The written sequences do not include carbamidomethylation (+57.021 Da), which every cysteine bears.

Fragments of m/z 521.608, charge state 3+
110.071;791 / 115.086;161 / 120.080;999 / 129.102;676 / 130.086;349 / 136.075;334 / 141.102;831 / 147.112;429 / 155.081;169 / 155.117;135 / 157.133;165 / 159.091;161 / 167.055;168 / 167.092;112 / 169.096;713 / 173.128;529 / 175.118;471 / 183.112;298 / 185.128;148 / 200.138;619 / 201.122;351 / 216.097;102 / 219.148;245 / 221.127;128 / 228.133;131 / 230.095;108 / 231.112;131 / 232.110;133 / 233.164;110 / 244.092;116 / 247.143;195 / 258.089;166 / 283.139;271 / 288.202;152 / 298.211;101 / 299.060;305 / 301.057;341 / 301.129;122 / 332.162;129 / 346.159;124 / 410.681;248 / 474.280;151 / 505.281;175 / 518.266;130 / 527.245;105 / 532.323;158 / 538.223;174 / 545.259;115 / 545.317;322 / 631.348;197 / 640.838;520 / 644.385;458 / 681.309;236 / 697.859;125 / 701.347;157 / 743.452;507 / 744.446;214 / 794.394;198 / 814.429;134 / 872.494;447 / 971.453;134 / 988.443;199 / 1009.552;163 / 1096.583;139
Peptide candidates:
  PANPSSHEVVAWIR, 0.99
Molecular formula: C70H107N21O20
Matched intensity: 41%
Bonds covered: 11 of 13
Protein: H/ACA ribonucleoprotein complex subunit DKC1 (dkc1, A0A671YGE6)
Residues: 120-133
Residues whose order the peaks leave open: P1-A2, P4-S5
Annotation: 141.102 a2, 110.071 H immonium, 169.096 b2, 640.838 y11++, 743.452 y6, 175.118 y1, 644.385 y5, 872.494 y7, 545.317 y4, 283.139 b3, 410.681 b8++, 505.281 y8++, 538.223 int PSSHE, 1009.552 y8, 159.091 W immonium, 288.202 y2, 474.280 y3, 1096.583 y9, 697.859 y12++, 346.159 b7++

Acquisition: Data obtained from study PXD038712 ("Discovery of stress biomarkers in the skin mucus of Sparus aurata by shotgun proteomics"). Source organism: Sparus aurata. The sample: material: skin mucus; treatment: hypoxia. enzyme=trypsin. Instrument of acquisition: Q Exactive.